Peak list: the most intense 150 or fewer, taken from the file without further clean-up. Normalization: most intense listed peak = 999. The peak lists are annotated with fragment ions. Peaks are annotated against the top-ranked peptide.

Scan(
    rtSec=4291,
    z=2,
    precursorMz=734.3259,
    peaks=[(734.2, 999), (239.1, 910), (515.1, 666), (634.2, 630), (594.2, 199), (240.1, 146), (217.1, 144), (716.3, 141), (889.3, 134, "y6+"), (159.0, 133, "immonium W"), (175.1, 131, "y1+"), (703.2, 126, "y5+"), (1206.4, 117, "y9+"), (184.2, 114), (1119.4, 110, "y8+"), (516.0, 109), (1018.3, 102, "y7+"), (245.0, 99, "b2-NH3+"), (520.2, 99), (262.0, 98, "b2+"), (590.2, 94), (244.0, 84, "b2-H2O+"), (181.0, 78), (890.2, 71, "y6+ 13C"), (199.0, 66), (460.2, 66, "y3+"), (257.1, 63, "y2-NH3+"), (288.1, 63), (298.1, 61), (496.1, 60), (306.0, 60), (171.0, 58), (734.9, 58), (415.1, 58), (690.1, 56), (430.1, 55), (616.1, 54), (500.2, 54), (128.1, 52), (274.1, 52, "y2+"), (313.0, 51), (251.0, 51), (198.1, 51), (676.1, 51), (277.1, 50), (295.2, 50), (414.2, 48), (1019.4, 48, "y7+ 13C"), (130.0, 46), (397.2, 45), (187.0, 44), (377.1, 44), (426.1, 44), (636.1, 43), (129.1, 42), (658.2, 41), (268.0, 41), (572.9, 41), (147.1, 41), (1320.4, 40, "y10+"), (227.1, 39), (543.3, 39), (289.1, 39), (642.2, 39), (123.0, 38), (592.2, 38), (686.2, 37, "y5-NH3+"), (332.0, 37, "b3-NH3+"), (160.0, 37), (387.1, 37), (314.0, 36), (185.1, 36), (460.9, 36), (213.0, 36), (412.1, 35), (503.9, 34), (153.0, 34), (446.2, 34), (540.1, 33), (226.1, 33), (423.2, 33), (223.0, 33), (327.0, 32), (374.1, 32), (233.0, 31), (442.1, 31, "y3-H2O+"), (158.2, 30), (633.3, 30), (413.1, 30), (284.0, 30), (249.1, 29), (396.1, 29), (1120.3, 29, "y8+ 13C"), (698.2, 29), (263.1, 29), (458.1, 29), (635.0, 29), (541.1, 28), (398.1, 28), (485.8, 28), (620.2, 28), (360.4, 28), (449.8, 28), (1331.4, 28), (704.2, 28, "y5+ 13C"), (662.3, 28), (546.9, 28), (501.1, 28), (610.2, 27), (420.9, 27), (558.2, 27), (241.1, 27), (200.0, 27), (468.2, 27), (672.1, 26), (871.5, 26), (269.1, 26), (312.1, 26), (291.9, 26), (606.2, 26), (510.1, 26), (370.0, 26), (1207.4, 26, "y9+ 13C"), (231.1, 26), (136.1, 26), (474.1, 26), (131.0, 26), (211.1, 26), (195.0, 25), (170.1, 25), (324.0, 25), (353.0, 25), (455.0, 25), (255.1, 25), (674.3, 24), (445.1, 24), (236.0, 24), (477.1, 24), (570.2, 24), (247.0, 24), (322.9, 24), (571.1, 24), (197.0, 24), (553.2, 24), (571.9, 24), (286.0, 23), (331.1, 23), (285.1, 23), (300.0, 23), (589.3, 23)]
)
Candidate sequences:
* M(+15.99)NSTEWNEWVR - 90%
Modifications: oxidation on M1; Bonds covered: 9 of 10; Protein: Uncharacterized protein ORF107 (ORF107, F1D1C9)

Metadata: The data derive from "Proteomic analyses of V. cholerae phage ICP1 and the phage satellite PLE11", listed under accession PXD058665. Species listed for the study: Vibrio cholerae O1 biovar El Tor str. N16961 and Vibrio phage ICP1_2006_E. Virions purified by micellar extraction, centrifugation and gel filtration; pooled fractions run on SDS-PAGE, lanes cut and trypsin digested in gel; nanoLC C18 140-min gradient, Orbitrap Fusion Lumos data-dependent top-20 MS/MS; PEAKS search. The sample: strain: ICP1_2006_Dha_E deltaCRISPR deltacas2-3; material: purified ICP1 virions; genotype: PLE-negative host; treatment: infection with ICP1_2006_Dha_E deltaCRISPR deltacas2-3 at MOI 2.5. Protein cleavage by trypsin. Mass spectrometer: Orbitrap Fusion Lumos. Fragmentation method: HCD. Fragment tolerance: 0.5 m/z.